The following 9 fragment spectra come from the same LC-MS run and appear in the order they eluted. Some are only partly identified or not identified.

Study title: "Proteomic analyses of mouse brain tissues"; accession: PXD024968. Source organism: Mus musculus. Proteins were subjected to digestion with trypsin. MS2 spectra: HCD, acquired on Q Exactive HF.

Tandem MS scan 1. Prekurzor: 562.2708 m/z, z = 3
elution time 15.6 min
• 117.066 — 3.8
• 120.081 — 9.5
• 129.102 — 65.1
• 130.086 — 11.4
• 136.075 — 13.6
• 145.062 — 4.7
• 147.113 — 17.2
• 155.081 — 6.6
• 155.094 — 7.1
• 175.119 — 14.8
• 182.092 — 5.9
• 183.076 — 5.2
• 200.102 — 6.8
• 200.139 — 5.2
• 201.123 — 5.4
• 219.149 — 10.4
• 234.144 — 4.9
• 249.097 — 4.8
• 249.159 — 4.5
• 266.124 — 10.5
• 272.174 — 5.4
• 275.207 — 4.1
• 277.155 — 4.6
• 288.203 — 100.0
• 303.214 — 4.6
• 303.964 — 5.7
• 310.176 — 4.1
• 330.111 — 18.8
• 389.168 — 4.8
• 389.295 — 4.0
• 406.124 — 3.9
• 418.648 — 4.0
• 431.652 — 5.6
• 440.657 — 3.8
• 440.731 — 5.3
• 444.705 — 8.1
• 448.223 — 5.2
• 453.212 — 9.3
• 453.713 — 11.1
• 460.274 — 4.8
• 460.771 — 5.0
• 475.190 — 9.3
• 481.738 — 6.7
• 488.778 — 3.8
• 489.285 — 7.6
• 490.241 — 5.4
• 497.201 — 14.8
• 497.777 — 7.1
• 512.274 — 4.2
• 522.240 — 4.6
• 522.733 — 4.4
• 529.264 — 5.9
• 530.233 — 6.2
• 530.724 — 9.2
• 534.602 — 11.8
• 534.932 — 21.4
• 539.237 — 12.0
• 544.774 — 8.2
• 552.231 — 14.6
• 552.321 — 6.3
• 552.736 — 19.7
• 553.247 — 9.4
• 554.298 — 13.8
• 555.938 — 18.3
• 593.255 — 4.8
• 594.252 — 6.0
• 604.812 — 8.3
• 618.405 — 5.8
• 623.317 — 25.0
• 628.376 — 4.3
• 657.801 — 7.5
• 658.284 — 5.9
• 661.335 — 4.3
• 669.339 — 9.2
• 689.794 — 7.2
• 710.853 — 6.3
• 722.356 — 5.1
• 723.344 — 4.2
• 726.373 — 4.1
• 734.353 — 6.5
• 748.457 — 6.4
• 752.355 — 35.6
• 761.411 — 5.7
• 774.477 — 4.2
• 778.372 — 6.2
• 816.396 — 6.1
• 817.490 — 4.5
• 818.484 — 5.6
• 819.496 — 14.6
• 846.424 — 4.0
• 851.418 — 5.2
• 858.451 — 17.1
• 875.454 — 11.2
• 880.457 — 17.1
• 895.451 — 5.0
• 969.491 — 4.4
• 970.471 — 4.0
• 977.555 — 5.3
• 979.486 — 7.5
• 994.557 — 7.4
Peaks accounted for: 175.119 = y1 | 288.203 = y2 | 623.317 = y5 | 752.355 = y6 | 880.457 = y7 | 440.731 = y7 2+ | 604.812 = y10 2+ | 669.339 = y11 2+ | 778.372 = y13 2+ | 200.102 = b2 | 734.353 = y6-H2O | 182.092 = b2-H2O | 183.076 = b2-NH3 | 330.111 = b3-NH3 | 522.240 = b9-H2O 2+ | 522.733 = b9-NH3 2+ | 689.794 = b12-H2O 2+ | 555.938 = precursor-H2O 3+ | 136.075 = Y immonium
Assignment: QAM[+15.9949]EEAKKEGYDLR picked at isotope +1 - almost certain

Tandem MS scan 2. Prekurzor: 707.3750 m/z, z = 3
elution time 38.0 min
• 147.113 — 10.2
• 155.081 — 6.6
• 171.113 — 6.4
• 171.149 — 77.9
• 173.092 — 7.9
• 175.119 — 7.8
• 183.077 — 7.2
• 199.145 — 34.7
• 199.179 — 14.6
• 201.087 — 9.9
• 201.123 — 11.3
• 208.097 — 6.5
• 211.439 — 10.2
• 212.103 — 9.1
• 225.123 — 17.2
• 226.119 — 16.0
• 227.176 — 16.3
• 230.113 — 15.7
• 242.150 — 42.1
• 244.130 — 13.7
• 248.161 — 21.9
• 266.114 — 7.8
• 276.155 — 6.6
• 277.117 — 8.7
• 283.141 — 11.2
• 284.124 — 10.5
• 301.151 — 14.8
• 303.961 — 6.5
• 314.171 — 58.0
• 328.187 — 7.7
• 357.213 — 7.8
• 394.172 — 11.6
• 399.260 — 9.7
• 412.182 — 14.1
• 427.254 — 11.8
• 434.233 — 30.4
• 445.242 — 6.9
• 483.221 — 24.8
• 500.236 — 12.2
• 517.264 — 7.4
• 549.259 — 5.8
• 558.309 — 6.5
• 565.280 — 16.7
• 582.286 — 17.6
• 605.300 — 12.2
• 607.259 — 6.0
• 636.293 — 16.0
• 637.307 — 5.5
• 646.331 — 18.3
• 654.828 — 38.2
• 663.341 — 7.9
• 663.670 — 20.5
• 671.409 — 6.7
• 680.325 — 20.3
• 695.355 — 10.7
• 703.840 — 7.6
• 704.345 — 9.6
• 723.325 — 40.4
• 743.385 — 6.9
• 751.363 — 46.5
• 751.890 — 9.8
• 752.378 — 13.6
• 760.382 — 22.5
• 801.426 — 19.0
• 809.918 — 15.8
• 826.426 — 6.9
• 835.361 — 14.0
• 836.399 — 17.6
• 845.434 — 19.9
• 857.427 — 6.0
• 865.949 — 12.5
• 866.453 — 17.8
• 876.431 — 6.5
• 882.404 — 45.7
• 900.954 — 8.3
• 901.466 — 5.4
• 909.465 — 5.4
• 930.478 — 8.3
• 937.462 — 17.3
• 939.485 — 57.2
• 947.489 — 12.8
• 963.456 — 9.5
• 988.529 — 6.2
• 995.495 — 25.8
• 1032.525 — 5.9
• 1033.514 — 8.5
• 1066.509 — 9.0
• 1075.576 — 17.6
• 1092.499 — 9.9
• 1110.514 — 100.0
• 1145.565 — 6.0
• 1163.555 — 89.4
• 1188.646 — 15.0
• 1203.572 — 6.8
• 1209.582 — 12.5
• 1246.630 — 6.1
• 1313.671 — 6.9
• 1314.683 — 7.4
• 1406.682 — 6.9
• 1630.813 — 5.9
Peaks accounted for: 147.113 = y1 | 248.161 = y2 | 565.280 = y5 | 283.141 = y5 2+ | 876.431 = y8 | 1032.525 = y9 | 1246.630 = y11 | 751.890 = y13 2+ | 801.426 = y14 2+ | 865.949 = y15 2+ | 939.485 = y16 2+ | 242.150 = b2 | 743.385 = y13-NH3 2+ | 857.427 = y15-NH3 2+ | 930.478 = y16-H2O 2+ | 225.123 = b2-NH3 | 866.453 = y15 2+ isotope
Assignment: LQFEVQKVDRPVDTSETK picked at isotope +1 - almost certain

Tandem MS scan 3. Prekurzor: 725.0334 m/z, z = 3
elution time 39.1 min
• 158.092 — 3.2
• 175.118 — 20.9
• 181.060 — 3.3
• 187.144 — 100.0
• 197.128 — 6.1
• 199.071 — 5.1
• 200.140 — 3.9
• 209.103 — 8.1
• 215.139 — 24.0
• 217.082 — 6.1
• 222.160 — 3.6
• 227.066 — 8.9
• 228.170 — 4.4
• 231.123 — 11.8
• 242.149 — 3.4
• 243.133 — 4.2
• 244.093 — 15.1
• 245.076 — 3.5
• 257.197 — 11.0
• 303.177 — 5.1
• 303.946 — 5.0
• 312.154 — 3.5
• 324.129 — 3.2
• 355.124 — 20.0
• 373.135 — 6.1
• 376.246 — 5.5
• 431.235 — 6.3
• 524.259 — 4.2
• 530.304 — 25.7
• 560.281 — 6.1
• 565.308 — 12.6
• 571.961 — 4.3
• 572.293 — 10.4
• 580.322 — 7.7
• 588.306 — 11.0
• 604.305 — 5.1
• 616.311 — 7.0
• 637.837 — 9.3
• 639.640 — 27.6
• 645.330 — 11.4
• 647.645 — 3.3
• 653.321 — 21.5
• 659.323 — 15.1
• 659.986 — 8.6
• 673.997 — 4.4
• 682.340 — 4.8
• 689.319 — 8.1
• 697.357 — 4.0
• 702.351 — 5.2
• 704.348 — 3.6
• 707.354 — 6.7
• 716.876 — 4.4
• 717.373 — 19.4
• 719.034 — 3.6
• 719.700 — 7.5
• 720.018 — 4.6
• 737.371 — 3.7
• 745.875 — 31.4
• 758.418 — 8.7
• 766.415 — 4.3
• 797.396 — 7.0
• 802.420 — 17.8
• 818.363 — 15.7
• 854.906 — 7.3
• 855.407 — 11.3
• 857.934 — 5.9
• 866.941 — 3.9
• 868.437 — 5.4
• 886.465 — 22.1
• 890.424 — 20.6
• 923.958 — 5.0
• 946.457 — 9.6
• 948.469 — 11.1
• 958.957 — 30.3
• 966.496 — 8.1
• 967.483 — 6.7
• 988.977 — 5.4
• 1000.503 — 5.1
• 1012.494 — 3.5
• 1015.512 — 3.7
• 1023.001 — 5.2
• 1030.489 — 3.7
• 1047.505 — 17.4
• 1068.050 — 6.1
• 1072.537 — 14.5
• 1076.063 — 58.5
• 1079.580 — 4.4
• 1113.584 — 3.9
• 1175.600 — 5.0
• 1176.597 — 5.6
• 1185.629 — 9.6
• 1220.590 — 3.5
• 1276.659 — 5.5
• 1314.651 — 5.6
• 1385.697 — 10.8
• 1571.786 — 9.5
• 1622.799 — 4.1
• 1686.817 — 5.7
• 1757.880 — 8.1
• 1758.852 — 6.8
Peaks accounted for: none
Assignment: unknown

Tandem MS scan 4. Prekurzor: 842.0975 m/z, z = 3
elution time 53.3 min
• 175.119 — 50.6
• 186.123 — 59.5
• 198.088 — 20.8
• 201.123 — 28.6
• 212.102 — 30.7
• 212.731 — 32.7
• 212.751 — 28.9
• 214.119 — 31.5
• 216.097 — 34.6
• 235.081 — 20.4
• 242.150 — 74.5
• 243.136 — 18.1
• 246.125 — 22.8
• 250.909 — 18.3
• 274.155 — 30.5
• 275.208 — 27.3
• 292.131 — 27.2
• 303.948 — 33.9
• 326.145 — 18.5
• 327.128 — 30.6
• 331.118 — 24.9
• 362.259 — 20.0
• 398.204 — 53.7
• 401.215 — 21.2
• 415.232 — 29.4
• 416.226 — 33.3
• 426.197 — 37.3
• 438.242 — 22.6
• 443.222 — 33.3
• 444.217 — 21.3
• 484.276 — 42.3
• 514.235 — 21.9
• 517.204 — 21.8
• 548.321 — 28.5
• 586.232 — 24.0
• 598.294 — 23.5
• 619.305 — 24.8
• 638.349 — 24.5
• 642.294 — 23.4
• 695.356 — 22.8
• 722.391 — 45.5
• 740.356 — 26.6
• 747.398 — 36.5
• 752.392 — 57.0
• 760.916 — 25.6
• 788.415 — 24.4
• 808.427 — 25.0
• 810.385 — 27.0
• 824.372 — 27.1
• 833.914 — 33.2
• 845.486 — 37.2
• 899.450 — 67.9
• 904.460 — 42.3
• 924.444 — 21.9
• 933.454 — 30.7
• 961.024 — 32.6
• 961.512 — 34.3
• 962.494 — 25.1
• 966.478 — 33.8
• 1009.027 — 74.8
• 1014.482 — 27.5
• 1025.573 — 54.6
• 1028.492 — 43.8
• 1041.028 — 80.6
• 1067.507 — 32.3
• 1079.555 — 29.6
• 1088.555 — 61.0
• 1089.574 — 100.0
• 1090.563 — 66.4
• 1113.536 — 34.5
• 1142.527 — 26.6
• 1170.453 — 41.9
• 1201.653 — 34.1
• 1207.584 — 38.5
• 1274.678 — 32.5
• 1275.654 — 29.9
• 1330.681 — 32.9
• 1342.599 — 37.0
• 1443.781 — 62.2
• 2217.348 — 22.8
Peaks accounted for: 275.208 = y2 | 548.321 = y4 | 845.486 = y7 | 1089.574 = y9 | 1274.678 = y11 | 760.916 = y13 2+ | 904.460 = y16 2+ | 961.024 = y17 2+ | 1041.028 = y18 2+ | 1090.563 = y19 2+ | 443.222 = b5 | 1025.573 = y9-CH4SO | 752.392 = y13-NH3 2+ | 1009.027 = y18-CH4SO 2+ | 212.102 = b3-H2O | 326.145 = b4-H2O | 327.128 = b4-NH3 | 426.197 = b5-NH3 | 586.232 = b6-NH3
Assignment: AGTNVC[+57.0215]LDATVFGKPM[+15.9949]PTVSWKK picked at isotope +1 - more likely than not or AGTNVC[+57.0215]LDATVFGKP[+15.9949]MPTVSWKK picked at isotope +1 - less likely

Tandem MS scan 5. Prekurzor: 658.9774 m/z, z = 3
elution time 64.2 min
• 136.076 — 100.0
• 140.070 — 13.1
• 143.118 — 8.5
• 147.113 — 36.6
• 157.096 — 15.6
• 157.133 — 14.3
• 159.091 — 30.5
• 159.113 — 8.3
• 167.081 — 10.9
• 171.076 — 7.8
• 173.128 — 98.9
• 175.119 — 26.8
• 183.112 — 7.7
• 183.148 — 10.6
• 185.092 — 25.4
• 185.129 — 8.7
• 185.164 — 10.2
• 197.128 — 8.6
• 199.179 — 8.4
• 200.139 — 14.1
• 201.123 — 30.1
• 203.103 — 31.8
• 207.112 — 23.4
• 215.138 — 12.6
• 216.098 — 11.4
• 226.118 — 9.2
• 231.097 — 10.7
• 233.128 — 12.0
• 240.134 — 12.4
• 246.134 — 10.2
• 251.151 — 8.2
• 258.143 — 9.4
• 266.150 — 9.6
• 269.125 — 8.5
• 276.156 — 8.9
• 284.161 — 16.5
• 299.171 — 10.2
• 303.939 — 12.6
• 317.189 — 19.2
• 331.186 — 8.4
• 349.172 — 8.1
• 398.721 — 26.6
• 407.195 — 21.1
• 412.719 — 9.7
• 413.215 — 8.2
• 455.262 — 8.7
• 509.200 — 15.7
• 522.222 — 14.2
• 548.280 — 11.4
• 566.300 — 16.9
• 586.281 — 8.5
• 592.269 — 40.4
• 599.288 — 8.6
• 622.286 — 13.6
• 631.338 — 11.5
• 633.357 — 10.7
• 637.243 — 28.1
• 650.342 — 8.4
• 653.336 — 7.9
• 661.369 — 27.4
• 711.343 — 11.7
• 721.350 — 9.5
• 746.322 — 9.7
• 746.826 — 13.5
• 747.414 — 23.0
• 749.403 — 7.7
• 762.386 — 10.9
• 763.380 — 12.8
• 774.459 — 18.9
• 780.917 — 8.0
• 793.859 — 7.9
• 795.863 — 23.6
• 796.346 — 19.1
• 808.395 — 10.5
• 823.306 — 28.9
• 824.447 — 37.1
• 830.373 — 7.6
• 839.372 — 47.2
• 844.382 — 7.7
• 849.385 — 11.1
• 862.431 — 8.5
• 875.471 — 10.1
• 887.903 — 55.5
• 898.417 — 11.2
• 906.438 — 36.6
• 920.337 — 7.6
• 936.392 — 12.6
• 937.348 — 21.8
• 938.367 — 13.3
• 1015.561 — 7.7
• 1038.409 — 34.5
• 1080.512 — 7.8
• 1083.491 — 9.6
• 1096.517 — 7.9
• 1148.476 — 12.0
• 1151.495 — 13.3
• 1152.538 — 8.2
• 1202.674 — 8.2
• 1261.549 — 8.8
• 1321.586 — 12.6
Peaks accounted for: none
Assignment: no confident match

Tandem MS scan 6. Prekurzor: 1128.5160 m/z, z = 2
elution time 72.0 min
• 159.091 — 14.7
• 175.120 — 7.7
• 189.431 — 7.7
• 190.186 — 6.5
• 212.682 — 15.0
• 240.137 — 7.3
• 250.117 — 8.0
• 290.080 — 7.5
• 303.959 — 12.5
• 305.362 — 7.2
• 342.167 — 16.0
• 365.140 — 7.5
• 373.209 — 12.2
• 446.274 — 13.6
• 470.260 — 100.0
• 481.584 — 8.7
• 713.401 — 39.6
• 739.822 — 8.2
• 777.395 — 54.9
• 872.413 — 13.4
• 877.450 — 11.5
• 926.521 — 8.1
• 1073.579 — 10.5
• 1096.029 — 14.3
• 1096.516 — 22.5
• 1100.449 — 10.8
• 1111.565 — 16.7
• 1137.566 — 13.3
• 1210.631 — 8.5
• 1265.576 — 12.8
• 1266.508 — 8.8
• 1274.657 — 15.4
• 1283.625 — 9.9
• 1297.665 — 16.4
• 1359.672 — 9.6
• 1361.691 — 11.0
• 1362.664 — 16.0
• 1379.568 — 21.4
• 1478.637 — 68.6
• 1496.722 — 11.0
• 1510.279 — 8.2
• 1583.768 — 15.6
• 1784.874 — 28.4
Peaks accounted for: 446.274 = y3 | 777.395 = y6 | 1137.566 = y9 | 1274.657 = y10 | 1361.691 = y11 | 1379.568 = b12 | 1478.637 = b13 | 739.822 = b13 2+ | 713.401 = y6-CH4SO | 1073.579 = y9-CH4SO | 1210.631 = y10-CH4SO | 1297.665 = y11-CH4SO | 1100.449 = b10-H2O | 159.091 = W immonium
Assignment: AASFEC[+57.0215]EVSHFNVPSM[+15.9949]WLK picked at isotope +1 - more likely than not

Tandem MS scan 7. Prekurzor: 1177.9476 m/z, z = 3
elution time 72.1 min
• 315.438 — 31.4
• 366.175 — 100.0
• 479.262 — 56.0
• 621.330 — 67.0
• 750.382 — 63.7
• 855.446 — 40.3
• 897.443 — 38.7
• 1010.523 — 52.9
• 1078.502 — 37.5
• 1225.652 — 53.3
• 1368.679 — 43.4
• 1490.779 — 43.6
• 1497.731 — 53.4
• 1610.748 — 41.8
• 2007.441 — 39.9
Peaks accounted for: 1368.679 = y12 | 1497.731 = y13 | 1490.779 = y26 2+ | 366.175 = b3 | 479.262 = b4 | 621.330 = b6 | 750.382 = b7 | 897.443 = b8 | 1010.523 = b9 | 1225.652 = b11
Assignment: VHELAAEFISKPQNLEILEGEKAEFVC[+57.0215]TISK picked at isotope +2 - highly likely

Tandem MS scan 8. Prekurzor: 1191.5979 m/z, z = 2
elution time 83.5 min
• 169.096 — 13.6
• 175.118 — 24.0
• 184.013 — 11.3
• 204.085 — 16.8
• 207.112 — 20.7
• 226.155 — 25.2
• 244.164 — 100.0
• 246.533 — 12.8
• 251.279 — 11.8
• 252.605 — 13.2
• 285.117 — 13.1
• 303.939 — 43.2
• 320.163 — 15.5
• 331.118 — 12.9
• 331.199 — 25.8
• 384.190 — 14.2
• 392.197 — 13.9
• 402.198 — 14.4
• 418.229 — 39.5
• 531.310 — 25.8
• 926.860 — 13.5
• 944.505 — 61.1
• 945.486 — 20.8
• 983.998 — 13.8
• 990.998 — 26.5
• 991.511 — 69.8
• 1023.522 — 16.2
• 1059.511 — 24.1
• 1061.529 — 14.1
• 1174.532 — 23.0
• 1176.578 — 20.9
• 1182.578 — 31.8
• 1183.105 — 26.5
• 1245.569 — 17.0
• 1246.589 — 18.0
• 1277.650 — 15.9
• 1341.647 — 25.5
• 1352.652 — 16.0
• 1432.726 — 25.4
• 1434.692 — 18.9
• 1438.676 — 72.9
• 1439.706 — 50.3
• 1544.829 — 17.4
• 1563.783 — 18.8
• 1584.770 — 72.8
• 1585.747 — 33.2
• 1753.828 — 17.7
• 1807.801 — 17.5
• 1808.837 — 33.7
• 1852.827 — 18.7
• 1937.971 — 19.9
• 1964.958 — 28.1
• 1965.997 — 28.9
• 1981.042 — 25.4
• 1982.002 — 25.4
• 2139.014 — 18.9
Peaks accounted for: 244.164 = y2 | 331.199 = y3 | 418.229 = y4 | 531.310 = y5 | 944.505 = y9 | 1341.647 = y12 | 1584.770 = y14 | 1981.042 = y18 | 990.998 = y18 2+ | 402.198 = b5 | 1438.676 = b14 | 1964.958 = b19 | 2139.014 = b21 | 226.155 = y2-H2O | 1176.578 = y11-H2O | 1753.828 = y16-NH3 | 1061.529 = y20-NH3 2+ | 169.096 = b2-H2O | 384.190 = b5-H2O | 1023.522 = b11-H2O | 1182.578 = precursor-H2O 2+ | 1183.105 = precursor-NH3 2+
Assignment: VSGSAPISVGWFLDGNEIISSPK and a sodium ion in place of a proton (+21.982 Da), position not fixed by the fragments - about even

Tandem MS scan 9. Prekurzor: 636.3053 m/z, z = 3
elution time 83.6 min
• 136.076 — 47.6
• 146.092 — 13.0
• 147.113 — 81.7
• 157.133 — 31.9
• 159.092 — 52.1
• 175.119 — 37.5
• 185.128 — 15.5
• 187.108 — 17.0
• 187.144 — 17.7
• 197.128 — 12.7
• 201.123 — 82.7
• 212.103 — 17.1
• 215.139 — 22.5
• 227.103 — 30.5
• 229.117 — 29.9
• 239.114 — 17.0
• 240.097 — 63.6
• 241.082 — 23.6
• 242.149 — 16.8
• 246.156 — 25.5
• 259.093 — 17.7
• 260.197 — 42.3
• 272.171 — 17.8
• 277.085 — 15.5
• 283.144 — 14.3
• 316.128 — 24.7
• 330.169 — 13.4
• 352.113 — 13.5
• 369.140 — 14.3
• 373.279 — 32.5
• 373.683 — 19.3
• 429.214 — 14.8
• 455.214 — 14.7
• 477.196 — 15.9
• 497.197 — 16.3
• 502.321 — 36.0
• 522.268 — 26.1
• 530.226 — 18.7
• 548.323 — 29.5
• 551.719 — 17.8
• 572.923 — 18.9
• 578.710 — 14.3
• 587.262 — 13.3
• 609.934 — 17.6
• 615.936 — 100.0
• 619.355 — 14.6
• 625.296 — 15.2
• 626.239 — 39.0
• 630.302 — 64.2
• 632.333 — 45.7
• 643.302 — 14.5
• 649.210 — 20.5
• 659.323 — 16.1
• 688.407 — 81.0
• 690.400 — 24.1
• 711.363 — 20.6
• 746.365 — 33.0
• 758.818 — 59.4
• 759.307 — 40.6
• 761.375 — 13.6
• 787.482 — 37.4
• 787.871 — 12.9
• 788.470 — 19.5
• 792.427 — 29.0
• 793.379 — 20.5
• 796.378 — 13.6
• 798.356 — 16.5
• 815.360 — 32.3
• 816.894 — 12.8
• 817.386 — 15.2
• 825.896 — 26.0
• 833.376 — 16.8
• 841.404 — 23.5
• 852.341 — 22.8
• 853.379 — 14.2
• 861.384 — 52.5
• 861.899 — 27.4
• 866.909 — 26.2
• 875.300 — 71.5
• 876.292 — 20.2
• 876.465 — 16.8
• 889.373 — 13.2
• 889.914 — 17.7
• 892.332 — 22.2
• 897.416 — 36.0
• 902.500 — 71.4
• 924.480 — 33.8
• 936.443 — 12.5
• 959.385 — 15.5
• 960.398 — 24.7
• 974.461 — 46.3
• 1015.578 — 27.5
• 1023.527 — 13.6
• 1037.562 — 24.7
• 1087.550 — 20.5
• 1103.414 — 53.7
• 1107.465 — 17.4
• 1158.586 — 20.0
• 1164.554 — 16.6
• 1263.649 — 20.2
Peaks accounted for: 147.113 = y1 | 260.197 = y2 | 373.279 = y3 | 187.144 = y3 2+ | 502.321 = y4 | 688.407 = y5 | 787.482 = y6 | 902.500 = y7 | 1015.578 = y8 | 1263.649 = y10 | 632.333 = y10 2+ | 761.375 = y12 2+ | 825.896 = y13 2+ | 889.914 = y14 2+ | 892.332 = b7 | 816.894 = y13-H2O 2+ | 817.386 = y13-NH3 2+ | 239.114 = b2-H2O | 240.097 = b2-NH3 | 369.140 = b3-NH3 | 497.197 = b4-H2O | 626.239 = b5-H2O | 875.300 = b7-NH3 | 1103.414 = b9-NH3 | 630.302 = precursor-H2O 3+ | 429.214 = int WEL | 477.196 = int PE[+21.9819]ID | 530.226 = int DVWE | 159.092 = W immonium
Assignment: QQEEEPEIDVWELLK with a sodium ion in place of a proton (+21.982 Da) (unlocalised) - highly likely